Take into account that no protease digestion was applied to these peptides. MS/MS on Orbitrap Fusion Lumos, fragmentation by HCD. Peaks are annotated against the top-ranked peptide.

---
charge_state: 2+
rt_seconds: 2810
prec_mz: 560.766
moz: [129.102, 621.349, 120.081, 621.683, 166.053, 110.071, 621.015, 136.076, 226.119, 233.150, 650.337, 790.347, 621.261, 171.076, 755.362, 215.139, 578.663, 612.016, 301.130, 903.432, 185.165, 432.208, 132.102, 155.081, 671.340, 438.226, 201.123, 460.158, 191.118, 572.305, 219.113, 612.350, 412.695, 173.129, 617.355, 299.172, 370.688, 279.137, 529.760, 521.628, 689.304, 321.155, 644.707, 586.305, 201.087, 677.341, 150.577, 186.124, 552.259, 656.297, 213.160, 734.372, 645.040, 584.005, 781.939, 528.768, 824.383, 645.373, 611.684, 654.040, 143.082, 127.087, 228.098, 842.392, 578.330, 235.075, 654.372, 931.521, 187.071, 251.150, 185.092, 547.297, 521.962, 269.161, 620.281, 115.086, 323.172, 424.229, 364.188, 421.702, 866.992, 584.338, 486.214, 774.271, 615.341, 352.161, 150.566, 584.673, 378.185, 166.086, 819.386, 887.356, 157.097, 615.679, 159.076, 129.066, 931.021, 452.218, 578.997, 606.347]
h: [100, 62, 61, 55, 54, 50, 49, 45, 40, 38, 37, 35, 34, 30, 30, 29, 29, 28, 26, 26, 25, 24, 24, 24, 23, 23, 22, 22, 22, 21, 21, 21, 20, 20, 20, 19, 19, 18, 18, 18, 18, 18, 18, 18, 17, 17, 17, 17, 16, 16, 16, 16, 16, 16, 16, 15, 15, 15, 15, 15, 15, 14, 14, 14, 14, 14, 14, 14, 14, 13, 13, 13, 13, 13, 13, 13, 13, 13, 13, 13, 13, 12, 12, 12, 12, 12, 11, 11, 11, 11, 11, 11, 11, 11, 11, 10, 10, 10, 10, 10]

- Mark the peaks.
    110.071 imm. H
  120.081 imm. F
  132.102 y1
  136.076 imm. Y
  215.139 y2-CH4SO
  279.137 y2
  301.130 b2
  378.185 b6++
  412.695 b7-H2O++
  421.702 b7++
  486.214 b8-H2O++
  528.768 precursor-CH4SO++
  552.259 precursor-NH3++
  656.297 b5
  755.362 b6
  824.383 b7-H2O
  842.392 b7

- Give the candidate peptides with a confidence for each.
  YHAHFVSM(ox)L (0.95)